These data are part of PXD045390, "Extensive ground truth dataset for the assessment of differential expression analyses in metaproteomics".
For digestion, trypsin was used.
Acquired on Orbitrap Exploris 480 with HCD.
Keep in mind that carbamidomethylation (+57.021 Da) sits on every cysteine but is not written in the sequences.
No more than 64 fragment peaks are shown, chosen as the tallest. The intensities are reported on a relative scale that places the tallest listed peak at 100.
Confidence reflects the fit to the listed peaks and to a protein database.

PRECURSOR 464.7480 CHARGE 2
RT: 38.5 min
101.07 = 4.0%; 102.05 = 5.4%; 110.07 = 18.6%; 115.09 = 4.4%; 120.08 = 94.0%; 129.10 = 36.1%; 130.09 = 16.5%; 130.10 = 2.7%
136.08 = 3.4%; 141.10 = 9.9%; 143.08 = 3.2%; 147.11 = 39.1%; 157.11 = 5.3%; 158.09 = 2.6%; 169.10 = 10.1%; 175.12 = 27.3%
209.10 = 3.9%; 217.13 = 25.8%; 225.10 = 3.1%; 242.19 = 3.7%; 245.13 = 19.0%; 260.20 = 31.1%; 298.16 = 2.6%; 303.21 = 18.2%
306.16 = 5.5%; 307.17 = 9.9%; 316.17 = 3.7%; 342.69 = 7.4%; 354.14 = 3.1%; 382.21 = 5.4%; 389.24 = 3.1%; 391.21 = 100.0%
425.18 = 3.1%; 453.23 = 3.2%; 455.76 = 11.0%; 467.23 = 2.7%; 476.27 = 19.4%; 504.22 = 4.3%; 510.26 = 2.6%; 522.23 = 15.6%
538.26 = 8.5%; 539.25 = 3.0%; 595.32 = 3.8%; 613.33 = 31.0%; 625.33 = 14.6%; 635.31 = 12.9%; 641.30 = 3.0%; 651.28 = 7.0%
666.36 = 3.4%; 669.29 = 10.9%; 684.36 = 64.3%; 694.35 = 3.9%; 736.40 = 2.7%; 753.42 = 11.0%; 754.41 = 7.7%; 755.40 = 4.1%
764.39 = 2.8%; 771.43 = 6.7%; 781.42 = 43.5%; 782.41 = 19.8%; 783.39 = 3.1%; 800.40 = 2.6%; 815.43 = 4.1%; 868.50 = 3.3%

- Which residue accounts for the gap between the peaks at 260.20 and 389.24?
  Gap 129.04: glutamate (E), residue mass 129.04.

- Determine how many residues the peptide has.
  8 residues long.

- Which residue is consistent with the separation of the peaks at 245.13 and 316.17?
  Delta = 71.04; match: alanine (A) (residue mass 71.04).

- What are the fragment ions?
  102.05  immonium E
110.07  immonium H
120.08  immonium F
129.10  y1-H2O
130.09  y1-NH3
141.10  internal PA-CO
147.11  y1
169.10  internal PA
209.10  internal AH
217.13  a2
225.10  internal HS
242.19  y2-H2O
245.13  b2
260.20  y2
298.16  b3-H2O
306.16  internal PAH
307.17  y5++
316.17  b3
342.69  y6++
354.14  internal HSE
382.21  y7-H2O++
389.24  y3
391.21  y7++
425.18  internal AHSE
453.23  b4
467.23  internal HSEL
476.27  y4
522.23  internal PAHSE
595.32  y5-H2O
613.33  y5
635.31  internal PAHSEL
641.30  a6
651.28  b6-H2O
666.36  y6-H2O
669.29  b6
684.36  y6
764.39  y7-NH3
781.42  y7

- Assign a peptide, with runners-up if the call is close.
  - FPAHSELK (99%)

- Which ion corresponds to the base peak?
  It is y7++ at m/z 391.21: the last 7 residues (PAHSELK), charge 2+.

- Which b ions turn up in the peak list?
  b2, b3, b4 and b6.

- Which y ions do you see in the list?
  y1, y2, y3, y4, y5, y6 and y7.

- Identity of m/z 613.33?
  For m/z 613.33, the assignment is y5: the last 5 residues (HSELK), charge 1+.